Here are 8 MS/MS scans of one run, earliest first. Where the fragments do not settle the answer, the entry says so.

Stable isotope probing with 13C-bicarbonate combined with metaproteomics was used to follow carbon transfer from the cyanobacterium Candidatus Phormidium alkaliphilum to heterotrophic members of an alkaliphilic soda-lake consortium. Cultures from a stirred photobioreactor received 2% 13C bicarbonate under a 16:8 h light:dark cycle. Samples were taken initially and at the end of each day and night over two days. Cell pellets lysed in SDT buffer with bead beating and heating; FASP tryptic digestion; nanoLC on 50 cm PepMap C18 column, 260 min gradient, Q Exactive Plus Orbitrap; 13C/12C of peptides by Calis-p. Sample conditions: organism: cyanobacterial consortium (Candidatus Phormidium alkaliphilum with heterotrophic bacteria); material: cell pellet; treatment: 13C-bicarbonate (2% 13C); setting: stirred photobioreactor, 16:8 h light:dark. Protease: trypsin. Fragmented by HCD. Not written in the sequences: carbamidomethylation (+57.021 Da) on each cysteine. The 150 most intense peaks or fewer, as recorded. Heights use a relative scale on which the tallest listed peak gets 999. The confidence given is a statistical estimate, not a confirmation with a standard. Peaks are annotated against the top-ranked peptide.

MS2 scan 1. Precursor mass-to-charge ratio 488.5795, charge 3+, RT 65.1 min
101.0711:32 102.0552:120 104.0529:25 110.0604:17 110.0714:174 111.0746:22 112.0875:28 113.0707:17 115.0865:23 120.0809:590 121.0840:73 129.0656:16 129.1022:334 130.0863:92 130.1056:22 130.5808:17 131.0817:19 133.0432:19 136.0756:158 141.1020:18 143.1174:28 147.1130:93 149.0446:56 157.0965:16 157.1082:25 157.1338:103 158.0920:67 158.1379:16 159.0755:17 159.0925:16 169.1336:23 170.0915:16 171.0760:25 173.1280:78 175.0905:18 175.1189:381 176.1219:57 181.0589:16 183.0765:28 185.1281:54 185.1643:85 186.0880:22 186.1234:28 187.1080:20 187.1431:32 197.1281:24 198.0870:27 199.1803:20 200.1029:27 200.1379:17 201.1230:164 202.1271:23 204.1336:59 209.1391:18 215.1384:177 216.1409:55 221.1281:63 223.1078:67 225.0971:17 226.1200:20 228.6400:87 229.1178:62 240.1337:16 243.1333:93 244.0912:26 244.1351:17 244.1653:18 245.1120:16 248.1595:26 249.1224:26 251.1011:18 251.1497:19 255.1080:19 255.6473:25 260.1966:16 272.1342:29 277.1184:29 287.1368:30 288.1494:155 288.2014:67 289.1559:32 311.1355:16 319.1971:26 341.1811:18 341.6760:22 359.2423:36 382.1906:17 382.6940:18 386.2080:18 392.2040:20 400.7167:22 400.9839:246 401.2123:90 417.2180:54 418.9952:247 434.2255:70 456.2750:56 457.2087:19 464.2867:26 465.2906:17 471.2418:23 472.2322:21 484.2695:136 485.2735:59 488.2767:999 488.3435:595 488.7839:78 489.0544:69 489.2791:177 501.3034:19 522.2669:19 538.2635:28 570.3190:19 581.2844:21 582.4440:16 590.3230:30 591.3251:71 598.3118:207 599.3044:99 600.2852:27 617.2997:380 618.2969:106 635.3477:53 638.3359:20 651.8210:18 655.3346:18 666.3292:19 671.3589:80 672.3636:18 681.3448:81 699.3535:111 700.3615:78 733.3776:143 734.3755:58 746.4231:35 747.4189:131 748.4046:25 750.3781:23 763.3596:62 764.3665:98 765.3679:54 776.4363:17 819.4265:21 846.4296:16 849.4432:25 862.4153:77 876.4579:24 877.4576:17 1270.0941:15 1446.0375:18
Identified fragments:
101.0711 immonium Q
102.0552 immonium E
104.0529 immonium M
112.0875 immonium R-NH3
120.0809 immonium F
121.0840 immonium F iso1
157.1082 y1-H2O
158.0920 y1-NH3
175.1189 y1
176.1219 y1 iso1
272.1342 y2-NH3
288.1494 b2
289.1559 b2 iso1
341.1811 b6-H2O++
417.2180 y3
456.2750 a4
484.2695 b4
485.2735 b4 iso1
570.3190 a5
581.2844 b5-NH3
598.3118 b5
617.2997 y5
681.3448 b6-H2O
699.3535 b6
700.3615 b6 iso1
764.3665 y6
765.3679 y6 iso1
846.4296 b7
ID: RMPVNTFEAQNR selected as M+1
Probability correct: 0.99

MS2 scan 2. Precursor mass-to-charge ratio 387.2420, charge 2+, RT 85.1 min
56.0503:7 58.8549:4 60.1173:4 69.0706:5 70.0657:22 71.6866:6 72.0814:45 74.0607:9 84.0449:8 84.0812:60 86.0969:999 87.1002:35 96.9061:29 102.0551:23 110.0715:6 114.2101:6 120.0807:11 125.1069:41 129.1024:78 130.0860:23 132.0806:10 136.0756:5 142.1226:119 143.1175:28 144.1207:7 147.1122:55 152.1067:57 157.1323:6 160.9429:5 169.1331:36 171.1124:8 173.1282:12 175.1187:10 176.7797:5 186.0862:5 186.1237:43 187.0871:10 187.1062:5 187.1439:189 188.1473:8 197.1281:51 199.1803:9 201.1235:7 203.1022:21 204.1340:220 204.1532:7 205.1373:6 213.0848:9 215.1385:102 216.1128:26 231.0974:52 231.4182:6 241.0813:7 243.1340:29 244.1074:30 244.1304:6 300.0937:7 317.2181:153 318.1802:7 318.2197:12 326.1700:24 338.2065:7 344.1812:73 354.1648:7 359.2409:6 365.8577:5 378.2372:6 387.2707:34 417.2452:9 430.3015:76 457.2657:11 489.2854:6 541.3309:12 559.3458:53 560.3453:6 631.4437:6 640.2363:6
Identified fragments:
72.0814 immonium V
74.0607 a1
84.0449 immonium E-H2O
84.0812 immonium K-NH3
86.0969 immonium L/I
87.1002 immonium L/I iso1
102.0551 immonium E
129.1024 y1-H2O
130.0860 y1-NH3
143.1175 internal VA-CO
144.1207 internal VA-CO iso1
147.1122 y1
171.1124 internal VA
187.1439 a2
188.1473 a2 iso1
197.1281 b2-H2O
201.1235 y2-NH3
215.1385 b2
243.1340 internal IE
317.2181 y3
318.2197 y3 iso1
326.1700 b3-H2O
344.1812 b3
378.2372 prec-H2O++
430.3015 y4
457.2657 b4
541.3309 y5-H2O
559.3458 y5
560.3453 y5 iso1
ID: TIELVAK
Probability correct: 0.90

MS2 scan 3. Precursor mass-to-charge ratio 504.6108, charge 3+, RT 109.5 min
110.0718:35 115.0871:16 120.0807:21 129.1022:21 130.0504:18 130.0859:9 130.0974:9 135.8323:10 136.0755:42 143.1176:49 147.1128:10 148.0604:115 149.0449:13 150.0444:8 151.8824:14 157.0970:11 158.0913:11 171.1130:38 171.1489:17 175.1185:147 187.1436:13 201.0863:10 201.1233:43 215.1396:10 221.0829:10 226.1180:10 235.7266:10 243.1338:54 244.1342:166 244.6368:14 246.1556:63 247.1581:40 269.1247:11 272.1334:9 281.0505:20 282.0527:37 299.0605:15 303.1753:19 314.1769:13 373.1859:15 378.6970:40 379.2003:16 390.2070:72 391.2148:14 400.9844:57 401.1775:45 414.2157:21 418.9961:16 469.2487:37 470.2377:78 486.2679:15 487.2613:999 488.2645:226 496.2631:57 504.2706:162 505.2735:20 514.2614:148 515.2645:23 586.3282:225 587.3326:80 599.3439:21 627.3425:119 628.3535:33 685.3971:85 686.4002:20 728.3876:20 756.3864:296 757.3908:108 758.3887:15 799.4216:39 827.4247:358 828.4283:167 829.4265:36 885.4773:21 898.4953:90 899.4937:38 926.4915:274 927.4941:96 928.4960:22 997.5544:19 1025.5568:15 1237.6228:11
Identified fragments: no assignments
ID: none found

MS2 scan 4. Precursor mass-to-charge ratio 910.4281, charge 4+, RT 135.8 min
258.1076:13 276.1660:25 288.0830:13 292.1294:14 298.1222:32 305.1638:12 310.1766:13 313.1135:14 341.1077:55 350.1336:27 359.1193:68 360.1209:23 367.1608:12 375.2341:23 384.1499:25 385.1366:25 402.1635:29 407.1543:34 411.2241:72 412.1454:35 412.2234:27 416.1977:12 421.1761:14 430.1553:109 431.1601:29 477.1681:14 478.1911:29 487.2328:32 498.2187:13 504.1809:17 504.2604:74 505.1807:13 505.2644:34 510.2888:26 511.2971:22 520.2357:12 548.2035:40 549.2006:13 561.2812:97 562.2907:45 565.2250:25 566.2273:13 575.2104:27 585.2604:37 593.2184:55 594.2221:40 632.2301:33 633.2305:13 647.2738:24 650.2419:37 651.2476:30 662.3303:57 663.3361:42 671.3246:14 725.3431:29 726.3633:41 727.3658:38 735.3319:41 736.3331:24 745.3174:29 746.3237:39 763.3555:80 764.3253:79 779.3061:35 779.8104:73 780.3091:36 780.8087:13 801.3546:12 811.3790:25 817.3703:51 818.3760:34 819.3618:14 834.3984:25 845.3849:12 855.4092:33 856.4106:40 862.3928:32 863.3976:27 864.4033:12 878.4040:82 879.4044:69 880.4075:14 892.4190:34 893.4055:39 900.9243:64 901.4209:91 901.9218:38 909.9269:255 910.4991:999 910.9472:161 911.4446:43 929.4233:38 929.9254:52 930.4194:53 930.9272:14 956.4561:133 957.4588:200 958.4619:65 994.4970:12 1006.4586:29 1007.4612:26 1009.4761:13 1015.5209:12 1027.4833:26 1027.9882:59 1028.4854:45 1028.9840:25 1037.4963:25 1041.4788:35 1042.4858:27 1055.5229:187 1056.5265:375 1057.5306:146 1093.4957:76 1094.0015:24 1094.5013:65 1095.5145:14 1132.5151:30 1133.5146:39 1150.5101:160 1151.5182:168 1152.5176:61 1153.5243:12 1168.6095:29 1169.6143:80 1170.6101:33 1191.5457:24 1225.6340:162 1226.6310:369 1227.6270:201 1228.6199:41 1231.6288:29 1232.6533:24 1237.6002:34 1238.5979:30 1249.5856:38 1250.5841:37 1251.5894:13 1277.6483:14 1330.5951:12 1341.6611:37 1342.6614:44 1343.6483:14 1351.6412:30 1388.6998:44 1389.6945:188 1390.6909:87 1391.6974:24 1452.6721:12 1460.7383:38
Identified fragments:
276.1660 y2
416.1977 b4
487.2328 b5
504.2604 y4
505.2644 y4 iso1
561.2812 y5
632.2301 internal PGTSCE
633.2305 internal PGTSCE iso1
662.3303 y6
663.3361 y6 iso1
817.3703 b8
818.3760 b8 iso1
878.4040 y8
879.4044 y8 iso1
880.4075 y8 iso2
929.4233 b18++
929.9254 b18++ iso1
930.4194 b18++ iso2
930.9272 b18++ iso3
1006.4586 y9
1007.4612 y9 iso1
1027.4833 b20++
1027.9882 b20++ iso1
1028.4854 b20++ iso2
1028.9840 b20++ iso3
1093.4957 y10
1094.5013 y10 iso1
1132.5151 y11-H2O
1133.5146 y11-H2O iso1
1150.5101 y11
1151.5182 y11 iso1
1152.5176 y11 iso2
1153.5243 y11 iso3
1249.5856 y12
1250.5841 y12 iso1
1251.5894 y12 iso2
ID: MVGQACGLPGVRPGTSCEPVMTTVGSQDTTGPMTR selected as M+3
Probability correct: 0.90

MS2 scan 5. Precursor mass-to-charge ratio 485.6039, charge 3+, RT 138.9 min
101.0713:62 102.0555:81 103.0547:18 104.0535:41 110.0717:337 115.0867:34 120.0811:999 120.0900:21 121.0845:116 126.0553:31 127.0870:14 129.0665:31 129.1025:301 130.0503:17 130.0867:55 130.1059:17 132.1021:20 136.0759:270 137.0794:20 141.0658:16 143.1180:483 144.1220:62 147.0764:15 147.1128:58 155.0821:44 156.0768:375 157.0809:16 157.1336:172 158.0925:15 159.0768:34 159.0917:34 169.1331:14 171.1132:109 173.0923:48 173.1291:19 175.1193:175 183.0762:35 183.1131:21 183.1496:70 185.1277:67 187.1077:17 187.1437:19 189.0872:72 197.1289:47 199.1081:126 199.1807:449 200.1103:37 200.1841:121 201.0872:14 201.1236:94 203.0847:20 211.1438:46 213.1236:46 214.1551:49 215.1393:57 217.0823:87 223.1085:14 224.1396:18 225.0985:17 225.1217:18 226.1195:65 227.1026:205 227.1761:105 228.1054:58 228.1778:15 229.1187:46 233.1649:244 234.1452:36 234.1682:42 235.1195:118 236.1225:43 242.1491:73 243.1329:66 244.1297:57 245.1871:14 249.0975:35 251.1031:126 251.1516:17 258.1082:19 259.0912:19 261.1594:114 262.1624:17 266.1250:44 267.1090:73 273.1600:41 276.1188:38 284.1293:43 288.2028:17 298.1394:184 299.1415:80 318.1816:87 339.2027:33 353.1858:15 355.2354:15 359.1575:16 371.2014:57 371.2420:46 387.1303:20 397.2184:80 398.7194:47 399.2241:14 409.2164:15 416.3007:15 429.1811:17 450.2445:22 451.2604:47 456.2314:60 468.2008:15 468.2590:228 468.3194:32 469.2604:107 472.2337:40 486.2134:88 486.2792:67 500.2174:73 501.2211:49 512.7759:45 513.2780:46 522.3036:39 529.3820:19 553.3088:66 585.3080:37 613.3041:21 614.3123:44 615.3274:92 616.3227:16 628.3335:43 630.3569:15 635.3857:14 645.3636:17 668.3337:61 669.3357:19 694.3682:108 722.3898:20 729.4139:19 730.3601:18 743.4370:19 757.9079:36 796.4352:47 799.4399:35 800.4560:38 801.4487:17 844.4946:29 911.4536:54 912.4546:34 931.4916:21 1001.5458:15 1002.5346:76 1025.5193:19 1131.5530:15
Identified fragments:
101.0713 immonium Q
110.0717 immonium H
120.0811 immonium F
121.0845 immonium F iso1
143.1180 a2
144.1220 a2 iso1
156.0768 y1
157.0809 y1 iso1
171.1132 b2
266.1250 y2-H2O
267.1090 y2-NH3
318.1816 b3
359.1575 internal DKD
397.2184 y3
398.7194 y7++
399.2241 y7++ iso1
456.2314 y8++
512.7759 y9++
513.2780 y9++ iso1
553.3088 y5
668.3337 y6
669.3357 y6 iso1
796.4352 y7
911.4536 y8
912.4546 y8 iso1
ID: GLFLIDKDGVIQH
Probability correct: 0.99

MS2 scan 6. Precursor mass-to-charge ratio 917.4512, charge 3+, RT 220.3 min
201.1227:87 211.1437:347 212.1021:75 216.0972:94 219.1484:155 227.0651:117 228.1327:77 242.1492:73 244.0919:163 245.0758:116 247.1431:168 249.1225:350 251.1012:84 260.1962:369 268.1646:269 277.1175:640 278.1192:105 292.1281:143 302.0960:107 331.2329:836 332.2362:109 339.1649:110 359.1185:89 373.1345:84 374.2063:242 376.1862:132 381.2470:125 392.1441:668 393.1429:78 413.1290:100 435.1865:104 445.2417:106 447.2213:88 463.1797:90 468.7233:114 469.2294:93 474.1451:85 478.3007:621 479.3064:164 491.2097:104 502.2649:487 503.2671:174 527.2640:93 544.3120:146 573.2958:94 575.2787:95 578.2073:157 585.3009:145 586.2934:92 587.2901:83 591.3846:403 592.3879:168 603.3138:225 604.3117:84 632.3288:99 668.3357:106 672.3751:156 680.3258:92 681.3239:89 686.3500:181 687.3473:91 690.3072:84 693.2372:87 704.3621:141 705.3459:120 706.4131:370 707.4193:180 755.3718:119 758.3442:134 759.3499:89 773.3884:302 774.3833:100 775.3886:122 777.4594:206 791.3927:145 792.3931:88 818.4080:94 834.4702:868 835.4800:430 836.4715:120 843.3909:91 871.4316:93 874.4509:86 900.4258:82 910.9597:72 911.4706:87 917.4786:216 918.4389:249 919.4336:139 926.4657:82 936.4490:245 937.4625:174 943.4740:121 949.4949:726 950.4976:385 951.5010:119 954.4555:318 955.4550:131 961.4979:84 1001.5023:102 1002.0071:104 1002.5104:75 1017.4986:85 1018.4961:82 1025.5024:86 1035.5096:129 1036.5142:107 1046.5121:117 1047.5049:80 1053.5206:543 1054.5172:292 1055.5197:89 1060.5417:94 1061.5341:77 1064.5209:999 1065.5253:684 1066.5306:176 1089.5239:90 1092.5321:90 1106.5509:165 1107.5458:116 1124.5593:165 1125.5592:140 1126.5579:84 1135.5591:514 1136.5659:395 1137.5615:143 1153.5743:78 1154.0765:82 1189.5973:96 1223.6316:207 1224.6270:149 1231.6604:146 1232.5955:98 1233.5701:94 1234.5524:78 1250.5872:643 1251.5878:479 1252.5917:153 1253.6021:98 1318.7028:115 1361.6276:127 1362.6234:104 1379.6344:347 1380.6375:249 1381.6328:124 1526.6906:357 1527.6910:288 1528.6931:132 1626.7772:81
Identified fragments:
211.1437 internal PI
219.1484 internal VF-CO
227.0651 internal ED-H2O
244.0919 internal DGA
245.0758 internal ED
247.1431 internal VF
249.1225 internal FE-CO
251.1012 internal SY
260.1962 y2
268.1646 b3
277.1175 internal FE
278.1192 internal FE iso1
292.1281 internal YQ
302.0960 internal DAD
331.2329 y3
332.2362 y3 iso1
359.1185 internal ADDG
374.2063 internal PIY
376.1862 internal VFE
381.2470 b4
392.1441 internal FED
447.2213 internal ADLF
463.1797 internal FEDA
478.3007 y4
479.3064 y4 iso1
491.2097 internal VFED
502.2649 internal PIYQ
503.2671 internal PIYQ iso1
544.3120 b5
591.3846 y5
592.3879 y5 iso1
603.3138 internal PIYQT
604.3117 internal PIYQT iso1
672.3751 b6
704.3621 internal PIYQTT
706.4131 y6
707.4193 y6 iso1
834.4702 y8
835.4800 y8 iso1
949.4949 y9
950.4976 y9 iso1
951.5010 y9 iso2
961.4979 b9
1046.5121 y10-H2O
1064.5209 y10
1065.5253 y10 iso1
1066.5306 y10 iso2
1106.5509 b10-H2O
1107.5458 b10-H2O iso1
1124.5593 b10
1125.5592 b10 iso1
1126.5579 b10 iso2
1135.5591 y11
1136.5659 y11 iso1
1137.5615 y11 iso2
1223.6316 b11
1224.6270 b11 iso1
1233.5701 y12-NH3
1250.5872 y12
1251.5878 y12 iso1
1252.5917 y12 iso2
1253.6021 y12 iso3
1361.6276 y13-H2O
1362.6234 y13-H2O iso1
1379.6344 y13
1380.6375 y13 iso1
1381.6328 y13 iso2
1526.6906 y14
1527.6910 y14 iso1
1528.6931 y14 iso2
ID: AVPIYQTTSYVFEDADDGADLFALK selected as M+1
Probability correct: 0.99

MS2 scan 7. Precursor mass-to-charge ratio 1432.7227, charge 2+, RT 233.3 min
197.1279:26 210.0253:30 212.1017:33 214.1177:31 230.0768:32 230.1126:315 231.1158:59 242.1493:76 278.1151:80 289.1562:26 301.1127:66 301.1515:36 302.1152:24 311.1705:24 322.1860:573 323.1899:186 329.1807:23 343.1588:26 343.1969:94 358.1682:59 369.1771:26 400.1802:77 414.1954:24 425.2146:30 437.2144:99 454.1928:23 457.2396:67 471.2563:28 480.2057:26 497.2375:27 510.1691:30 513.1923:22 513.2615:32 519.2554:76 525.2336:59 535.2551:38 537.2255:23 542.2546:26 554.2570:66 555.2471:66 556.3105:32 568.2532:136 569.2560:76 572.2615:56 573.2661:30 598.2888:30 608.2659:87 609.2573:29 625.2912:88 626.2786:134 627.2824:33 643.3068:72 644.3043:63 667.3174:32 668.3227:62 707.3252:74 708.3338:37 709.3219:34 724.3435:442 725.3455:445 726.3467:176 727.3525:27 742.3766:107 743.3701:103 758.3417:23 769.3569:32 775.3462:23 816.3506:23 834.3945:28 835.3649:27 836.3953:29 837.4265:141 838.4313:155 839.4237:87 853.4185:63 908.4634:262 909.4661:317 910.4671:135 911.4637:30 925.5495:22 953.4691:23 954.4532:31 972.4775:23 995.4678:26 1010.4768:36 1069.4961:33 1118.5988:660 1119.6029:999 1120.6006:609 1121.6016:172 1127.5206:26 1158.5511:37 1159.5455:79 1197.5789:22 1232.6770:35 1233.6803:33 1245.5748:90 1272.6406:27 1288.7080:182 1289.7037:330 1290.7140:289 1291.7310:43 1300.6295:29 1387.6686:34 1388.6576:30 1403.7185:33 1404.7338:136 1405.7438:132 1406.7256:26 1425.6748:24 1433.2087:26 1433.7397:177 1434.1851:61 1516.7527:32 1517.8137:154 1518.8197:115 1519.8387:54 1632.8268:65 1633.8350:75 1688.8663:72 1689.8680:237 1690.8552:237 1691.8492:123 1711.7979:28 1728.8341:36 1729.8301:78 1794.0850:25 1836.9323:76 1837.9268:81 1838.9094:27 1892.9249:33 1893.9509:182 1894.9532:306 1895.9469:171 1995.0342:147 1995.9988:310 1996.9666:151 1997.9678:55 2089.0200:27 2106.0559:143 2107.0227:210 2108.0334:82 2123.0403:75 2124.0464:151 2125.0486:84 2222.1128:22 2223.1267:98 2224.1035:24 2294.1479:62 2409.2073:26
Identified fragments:
212.1017 b2-H2O
230.0768 internal ND
230.1126 b2
231.1158 internal VM
242.1493 internal QL
301.1127 internal NDA
302.1152 internal NDA iso1
311.1705 internal VQT-H2O
322.1860 y2
323.1899 y2 iso1
329.1807 internal VQT
343.1588 internal LND
343.1969 b3
400.1802 internal NDAV
414.1954 internal LNDA
437.2144 y3
457.2396 b4
554.2570 b5-H2O
568.2532 y4
569.2560 y4 iso1
572.2615 b5
573.2661 b5 iso1
625.2912 b6-H2O
626.2786 b6-NH3
627.2824 b6-NH3 iso1
643.3068 b6
644.3043 b6 iso1
667.3174 y5
668.3227 y5 iso1
707.3252 y6-NH3
708.3338 y6-NH3 iso1
724.3435 y6
725.3455 b7-NH3
726.3467 b7-NH3 iso1
727.3525 b7-NH3 iso2
742.3766 b7
837.4265 y7
838.4313 y7 iso1
908.4634 y8
909.4661 y17-H2O++
953.4691 b9-H2O
954.4532 b9-NH3
1010.4768 b10-H2O
1118.5988 y10
1119.6029 y10 iso1
1120.6006 y10 iso2
1121.6016 y10 iso3
1158.5511 b11-NH3
1159.5455 b11-NH3 iso1
1288.7080 y12
1289.7037 y12 iso1
1290.7140 y12 iso2
1403.7185 y13
1404.7338 y13 iso1
1405.7438 y13 iso2
1688.8663 y16
1689.8680 y16 iso1
2123.0403 b21-NH3
2124.0464 b21-NH3 iso1
2125.0486 b21-NH3 iso2
2409.2073 b24-H2O
ID: TQLNDAVQTGFGDLDGLPIALGVMDFR selected as M+1
Probability correct: 0.90
Next best: TQLNDAVQ(+0.98)TGFGDLDGLPIALGVMDFR (confidence 0.05)
A deamidated peptide is hard to tell from a heavier isotope of the unmodified one.

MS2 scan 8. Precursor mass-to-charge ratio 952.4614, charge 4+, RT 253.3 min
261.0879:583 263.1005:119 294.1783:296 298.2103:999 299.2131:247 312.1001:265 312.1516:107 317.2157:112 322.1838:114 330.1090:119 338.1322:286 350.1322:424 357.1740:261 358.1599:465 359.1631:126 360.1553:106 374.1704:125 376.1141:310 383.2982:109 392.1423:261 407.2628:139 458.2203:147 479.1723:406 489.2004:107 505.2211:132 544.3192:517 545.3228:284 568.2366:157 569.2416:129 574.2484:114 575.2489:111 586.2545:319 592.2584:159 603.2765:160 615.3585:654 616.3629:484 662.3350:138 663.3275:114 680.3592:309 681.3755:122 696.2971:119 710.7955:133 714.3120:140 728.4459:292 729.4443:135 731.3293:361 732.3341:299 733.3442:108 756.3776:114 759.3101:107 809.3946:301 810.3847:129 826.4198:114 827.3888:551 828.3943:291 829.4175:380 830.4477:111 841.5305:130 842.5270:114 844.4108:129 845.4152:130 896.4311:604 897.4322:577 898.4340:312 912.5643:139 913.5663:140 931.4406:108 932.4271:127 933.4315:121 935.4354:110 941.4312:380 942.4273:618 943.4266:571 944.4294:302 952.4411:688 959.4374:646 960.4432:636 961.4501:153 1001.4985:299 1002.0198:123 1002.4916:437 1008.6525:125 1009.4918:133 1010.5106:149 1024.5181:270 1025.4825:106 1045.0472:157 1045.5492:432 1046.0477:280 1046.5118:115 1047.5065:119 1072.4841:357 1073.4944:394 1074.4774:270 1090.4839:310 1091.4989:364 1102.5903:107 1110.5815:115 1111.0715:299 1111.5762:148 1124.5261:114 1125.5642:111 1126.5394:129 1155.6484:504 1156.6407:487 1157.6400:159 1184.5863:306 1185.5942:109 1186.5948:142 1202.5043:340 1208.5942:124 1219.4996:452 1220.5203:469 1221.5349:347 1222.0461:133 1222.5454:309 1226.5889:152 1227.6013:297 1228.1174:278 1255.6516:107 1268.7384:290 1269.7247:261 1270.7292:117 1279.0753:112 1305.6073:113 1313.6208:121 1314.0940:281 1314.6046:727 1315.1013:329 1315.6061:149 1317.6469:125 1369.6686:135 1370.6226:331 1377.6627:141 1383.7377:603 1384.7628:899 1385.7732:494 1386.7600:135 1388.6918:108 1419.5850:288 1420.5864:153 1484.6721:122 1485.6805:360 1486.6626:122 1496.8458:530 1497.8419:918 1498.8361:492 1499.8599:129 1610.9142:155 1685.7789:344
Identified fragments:
294.1783 y2
322.1838 internal AHI
338.1322 b3-NH3
350.1322 internal SFD
357.1740 internal QLD
358.1599 internal DEI
359.1631 internal DEI iso1
360.1553 internal LDM
374.1704 internal PEF
376.1141 internal DME
392.1423 internal FDE
407.2628 y3
458.2203 internal TQLD
479.1723 internal SFDE
489.2004 internal LDME
505.2211 internal FDEI
544.3192 y4
545.3228 y4 iso1
603.2765 b5
615.3585 y5
616.3629 y5 iso1
714.3120 b6-NH3
731.3293 b6
732.3341 b6 iso1
733.3442 b6 iso2
827.3888 b7-NH3
828.3943 b7-NH3 iso1
844.4108 b7
845.4152 b7 iso1
931.4406 a8
941.4312 b8-H2O
942.4273 b8-H2O iso1
943.4266 b8-H2O iso2
944.4294 b8-H2O iso3
959.4374 b8
960.4432 b8 iso1
961.4501 b8 iso2
1025.4825 y26+++
1090.4839 b9
1184.5863 y20++
1202.5043 b10-NH3
1419.5850 b12-H2O
1420.5864 b12-H2O iso1
ID: QPEFTQLDMEMSFM(+15.99)SFDEIIDLNEALVAHIFK selected as M+2
Probability correct: 0.85
Next best: something else (confidence 0.15)